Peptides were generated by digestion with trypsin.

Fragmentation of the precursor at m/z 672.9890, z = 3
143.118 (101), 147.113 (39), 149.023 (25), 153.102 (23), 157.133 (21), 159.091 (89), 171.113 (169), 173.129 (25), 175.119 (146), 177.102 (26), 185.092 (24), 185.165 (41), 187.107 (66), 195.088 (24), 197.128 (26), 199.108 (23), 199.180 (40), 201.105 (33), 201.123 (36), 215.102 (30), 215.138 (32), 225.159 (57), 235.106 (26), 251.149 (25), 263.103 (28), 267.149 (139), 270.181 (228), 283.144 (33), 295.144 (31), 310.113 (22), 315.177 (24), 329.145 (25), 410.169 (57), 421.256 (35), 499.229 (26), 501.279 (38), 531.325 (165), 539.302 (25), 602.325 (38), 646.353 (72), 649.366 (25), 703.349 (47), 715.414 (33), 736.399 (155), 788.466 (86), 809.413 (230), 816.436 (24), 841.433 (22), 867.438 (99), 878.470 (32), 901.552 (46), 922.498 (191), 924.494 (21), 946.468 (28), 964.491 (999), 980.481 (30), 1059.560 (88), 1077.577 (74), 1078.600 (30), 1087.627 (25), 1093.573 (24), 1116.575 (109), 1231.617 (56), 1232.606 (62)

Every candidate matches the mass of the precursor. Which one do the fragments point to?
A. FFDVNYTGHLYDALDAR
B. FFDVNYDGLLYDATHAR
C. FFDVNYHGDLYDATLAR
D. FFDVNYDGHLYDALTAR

Answer: D
Match counts for b and y ions: 4 for A, 7 for B, 8 for C and 10 for D.

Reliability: confident, 99%
What each peak is: 175.12 [y_1], 267.15 [a_2], 295.14 [b_2], 310.11 [internal DGH], 329.15 [internal DVN], 410.17 [b_3], 531.33 [y_5], 646.35 [y_6], 809.41 [y_7], 922.50 [y_8], 1059.56 [y_9], 1116.58 [y_10], 1231.62 [y_11]